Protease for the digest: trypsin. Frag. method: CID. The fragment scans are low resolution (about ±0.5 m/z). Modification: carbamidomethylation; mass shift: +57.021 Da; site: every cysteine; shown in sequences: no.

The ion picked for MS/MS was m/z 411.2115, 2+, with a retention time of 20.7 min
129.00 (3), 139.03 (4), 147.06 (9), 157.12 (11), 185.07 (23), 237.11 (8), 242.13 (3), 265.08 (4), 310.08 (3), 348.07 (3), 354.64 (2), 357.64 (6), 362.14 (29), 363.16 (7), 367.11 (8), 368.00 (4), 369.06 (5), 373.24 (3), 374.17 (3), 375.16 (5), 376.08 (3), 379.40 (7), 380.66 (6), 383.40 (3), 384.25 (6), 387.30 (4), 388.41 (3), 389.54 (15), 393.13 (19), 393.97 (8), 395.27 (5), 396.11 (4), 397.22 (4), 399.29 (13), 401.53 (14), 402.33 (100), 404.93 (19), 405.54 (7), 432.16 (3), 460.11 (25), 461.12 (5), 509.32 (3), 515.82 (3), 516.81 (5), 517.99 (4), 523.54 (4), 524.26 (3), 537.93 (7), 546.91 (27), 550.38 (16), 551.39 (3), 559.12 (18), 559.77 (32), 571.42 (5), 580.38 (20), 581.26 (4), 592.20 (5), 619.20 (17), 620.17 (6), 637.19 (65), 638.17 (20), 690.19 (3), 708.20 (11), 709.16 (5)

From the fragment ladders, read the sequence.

Since the precursor at m/z 411.2115 has charge 2+, its neutral mass is 820.408 Da.

The y ions, taken from the C-terminus, build up from water plus a proton (19.018):
y1 147.06: +128.04 = K/Q
y? 362.14: +215.08 = tentatively K/Q + S, or N + T, order unknown
y? 637.19: +275.05 = tentatively C(+57.02) + D, or F + K/Q, or K/Q + M(+15.99), order unknown
y? 708.20: +71.01 = A
From the last y ion up to MH+: 113.22 = L/I

Reading from the N-terminal end, the b series starts at a proton (1.007):
b2 185.07: +184.06 = tentatively A + L/I, or P + S, order unknown
b3 242.13: +57.06 = G
b? 460.11: +217.98 = tentatively A + F, or A + M(+15.99), or M + S, order unknown

Partial sequence: LAG[217.98][215.08](K/Q). Each L may be isoleucine.

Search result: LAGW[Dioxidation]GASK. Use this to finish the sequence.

217.98 = W[Dioxidation] (calculated 218.069)
215.08 = GAS (calculated 215.091)
The peptide's calculated mass is 820.408 Da.

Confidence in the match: 90%
Marked peaks: y1-H2O = 129.00 | y1 = 147.06 | a2 = 157.12 | b2 = 185.07 | b3 = 242.13 | y4 = 362.14 | y4+i = 363.16 | parent-H2O^2 = 402.33 | a4 = 432.16 | b4 = 460.11 | b4+i = 461.12 | y6-H2O = 619.20 | y6 = 637.19 | y6+i = 638.17 | y7 = 708.20 | y7+i = 709.16